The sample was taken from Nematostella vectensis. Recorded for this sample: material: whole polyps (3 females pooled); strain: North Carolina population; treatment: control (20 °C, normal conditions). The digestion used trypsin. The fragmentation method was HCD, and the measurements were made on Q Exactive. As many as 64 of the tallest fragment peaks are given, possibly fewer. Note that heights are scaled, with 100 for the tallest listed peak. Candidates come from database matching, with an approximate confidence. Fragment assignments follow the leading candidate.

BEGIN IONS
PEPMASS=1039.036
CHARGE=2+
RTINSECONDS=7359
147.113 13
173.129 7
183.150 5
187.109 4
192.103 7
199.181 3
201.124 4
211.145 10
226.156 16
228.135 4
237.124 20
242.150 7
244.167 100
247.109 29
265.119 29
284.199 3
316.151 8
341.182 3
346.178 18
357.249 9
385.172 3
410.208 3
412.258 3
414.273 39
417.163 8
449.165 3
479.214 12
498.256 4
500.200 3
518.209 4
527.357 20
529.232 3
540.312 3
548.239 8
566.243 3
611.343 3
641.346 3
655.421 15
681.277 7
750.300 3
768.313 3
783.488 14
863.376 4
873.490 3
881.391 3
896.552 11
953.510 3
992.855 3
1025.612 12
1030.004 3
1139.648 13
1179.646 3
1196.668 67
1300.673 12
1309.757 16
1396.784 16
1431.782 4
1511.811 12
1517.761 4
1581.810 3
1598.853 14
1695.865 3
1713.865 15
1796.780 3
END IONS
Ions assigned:
147.113	y1 +K
244.167	y2 +P
357.249	y3 +L
414.273	y4 +G
527.357	y5 +L
655.421	y6 +Q
896.552	y8 +LQ
1025.612	y9 +E
1139.648	y10 +N
1196.668	y11 +G
1309.757	y12 +L
1396.784	y13 +S
1511.811	y14 +D
1598.853	y15 +S
1713.865	y16 +D
265.119	b2 +YT
479.214	b4 +VD
566.243	b5 +S
681.277	b6 +D
768.313	b7 +S
881.391	b8 +L
226.156	y2-H2O
1179.646	y11-NH3
1581.810	y15-NH3
1695.865	y16-H2O
247.109	b2-H2O
346.178	b3-H2O
548.239	b5-H2O
750.300	b7-H2O
863.376	b8-H2O
237.124	a2
1030.004	precursor-H2O^2
173.129	internal TV-CO
183.150	internal LP-CO
201.124	internal TV
211.145	internal LP
242.150	internal LQ
284.199	internal LGL
316.151	internal TVD
412.258	internal QLGL
417.163	internal VDSD
Peptide call: YTVDSDSLGNELQQLGLPK (99%)
Mods: none; Calculated mass: 2076.0375 Da; Share of listed intensity explained: 86%; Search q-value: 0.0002; From protein: COMM domain-containing protein (NEMVEDRAFT_v1g158694, A7RHE2); Residues: 82-100; Organism: Nematostella vectensis; Order not fixed by the main ion series: Y1-T2, L12-Q13